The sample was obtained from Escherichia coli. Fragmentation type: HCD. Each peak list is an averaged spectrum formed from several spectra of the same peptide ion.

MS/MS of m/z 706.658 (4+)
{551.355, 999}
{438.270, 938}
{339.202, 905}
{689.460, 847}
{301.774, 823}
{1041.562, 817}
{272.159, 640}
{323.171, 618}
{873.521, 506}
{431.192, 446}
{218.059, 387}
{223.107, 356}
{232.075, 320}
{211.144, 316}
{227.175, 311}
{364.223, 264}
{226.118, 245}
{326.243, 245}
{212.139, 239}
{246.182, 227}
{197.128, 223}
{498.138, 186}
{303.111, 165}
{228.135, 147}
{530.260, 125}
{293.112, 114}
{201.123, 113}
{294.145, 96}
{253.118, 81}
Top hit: PIQVLPPQLANQIAAGEVVERPASVVK
Confidence: 60%
Lower-ranked matches: n/a
Fragment matches:
b2 211.144
y2 246.182
internal PPQ 323.171
b3 339.202
b4 438.270
b5 551.355
b8 873.521